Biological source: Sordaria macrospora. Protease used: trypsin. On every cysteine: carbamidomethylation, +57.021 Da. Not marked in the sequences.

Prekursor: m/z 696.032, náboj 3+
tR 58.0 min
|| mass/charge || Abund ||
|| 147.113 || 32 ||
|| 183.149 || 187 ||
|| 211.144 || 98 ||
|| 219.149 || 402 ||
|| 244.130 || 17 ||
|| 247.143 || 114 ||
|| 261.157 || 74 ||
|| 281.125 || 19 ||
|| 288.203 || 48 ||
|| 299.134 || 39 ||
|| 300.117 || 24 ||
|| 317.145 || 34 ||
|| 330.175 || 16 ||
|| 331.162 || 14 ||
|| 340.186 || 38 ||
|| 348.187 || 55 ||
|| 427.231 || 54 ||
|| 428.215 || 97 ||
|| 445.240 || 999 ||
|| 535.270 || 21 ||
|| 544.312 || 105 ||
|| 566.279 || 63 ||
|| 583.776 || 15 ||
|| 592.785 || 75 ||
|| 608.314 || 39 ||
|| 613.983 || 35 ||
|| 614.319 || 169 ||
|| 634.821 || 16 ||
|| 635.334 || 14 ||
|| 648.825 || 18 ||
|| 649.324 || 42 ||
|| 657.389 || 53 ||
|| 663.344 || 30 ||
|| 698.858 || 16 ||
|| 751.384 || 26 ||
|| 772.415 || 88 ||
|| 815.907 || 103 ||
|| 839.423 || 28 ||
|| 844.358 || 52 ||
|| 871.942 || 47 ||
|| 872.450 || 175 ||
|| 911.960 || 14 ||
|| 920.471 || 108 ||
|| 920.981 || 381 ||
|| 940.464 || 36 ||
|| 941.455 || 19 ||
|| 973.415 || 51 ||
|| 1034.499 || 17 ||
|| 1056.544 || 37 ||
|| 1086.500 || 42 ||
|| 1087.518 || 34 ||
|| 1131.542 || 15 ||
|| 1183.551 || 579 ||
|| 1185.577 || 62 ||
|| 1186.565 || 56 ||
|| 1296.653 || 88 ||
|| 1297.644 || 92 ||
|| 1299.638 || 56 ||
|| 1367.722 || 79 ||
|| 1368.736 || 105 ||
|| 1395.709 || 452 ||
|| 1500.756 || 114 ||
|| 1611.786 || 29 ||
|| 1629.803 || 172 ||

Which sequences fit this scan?
#1 VFPLEVRDETQDLVPSNK, probability 0.99

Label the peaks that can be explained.
147.113 is y1, 261.157 is y2, 348.187 is y3, 445.240 is y4, 544.312 is y5, 657.389 is y6, 772.415 is y7, 1500.756 is y13, 1629.803 is y14, 871.942 is y15++, 920.471 is y16++, 613.983 is y16+++, 247.143 is b2, 244.130 is y2-NH3, 330.175 is y3-H2O, 331.162 is y3-NH3, 427.231 is y4-H2O, 428.215 is y4-NH3, 1611.786 is y14-H2O, 911.960 is y16-NH3++, 1296.653 is b11-H2O, 1297.644 is b11-NH3, 648.825 is b11-H2O++, 649.324 is b11-NH3++, 219.149 is a2, 183.149 is int(PL-CO), 211.144 is int(PL), 281.125 is int(PSN-H2O), 299.134 is int(PSN), 340.186 is int(PLE)